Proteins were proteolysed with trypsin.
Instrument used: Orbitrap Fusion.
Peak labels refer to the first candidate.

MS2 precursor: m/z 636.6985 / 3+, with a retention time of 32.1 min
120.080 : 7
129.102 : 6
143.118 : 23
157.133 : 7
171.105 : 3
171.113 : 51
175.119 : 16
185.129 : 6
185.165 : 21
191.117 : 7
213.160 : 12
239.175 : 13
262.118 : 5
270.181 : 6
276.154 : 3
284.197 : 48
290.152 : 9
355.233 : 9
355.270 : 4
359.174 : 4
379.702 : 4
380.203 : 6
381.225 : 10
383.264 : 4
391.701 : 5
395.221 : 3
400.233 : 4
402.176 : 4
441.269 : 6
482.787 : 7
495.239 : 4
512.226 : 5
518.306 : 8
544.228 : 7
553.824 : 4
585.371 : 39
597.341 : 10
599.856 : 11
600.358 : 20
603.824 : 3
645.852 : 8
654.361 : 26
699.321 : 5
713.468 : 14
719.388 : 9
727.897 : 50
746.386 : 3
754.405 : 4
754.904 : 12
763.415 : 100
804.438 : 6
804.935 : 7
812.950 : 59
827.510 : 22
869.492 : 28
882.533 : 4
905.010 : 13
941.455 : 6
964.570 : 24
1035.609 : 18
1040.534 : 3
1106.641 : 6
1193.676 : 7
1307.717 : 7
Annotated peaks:
m/z 175.119: y1+ +R
m/z 585.371: y5+
m/z 713.468: y6+ +K
m/z 827.510: y7+ +N
m/z 964.570: y8+ +H
m/z 482.787: y8++
m/z 1035.609: y9+ +A
m/z 518.306: y9++
m/z 1106.641: y10+ +A
m/z 553.824: y10++
m/z 1193.676: y11+ +S
m/z 597.341: y11++
m/z 1307.717: y12+ +N
m/z 654.361: y12++
m/z 727.897: y13++ +F
m/z 763.415: y14++ +A
m/z 812.950: y15++ +V
m/z 869.492: y16++ +L
m/z 905.010: y17++ +A
m/z 171.113: b2+ +VA
m/z 284.197: b3+ +L
m/z 383.264: b4+ +V
m/z 754.405: b15++
m/z 645.852: y12-NH3++
m/z 719.388: y13-NH3++
m/z 754.904: y14-NH3++
m/z 804.438: y15-NH3++
m/z 143.118: a2+
m/z 355.270: a4+
m/z 157.133: internal-AL-CO
m/z 185.129: internal-AL
m/z 185.165: internal-LV-CO
m/z 213.160: internal-LV
m/z 262.118: internal-FN
m/z 355.233: internal-ALVA
m/z 380.203: internal-HNK
m/z 120.080: immonium F
m/z 804.935: y15-NH3++ M+1
Peptide call: VALVAFNSAAHNKPSLIR
Assignment confidence: 0.99
Formula: C86H142N26O23
Monoisotopic mass: 1907.0741 Da
Precursor mass error: -0.2 ppm
Matched intensity: 82%
Bond coverage: 15 of 17
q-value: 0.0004
Precursor neutral mass: 1907.074 Da
Residues the ladder does not order: P14-S15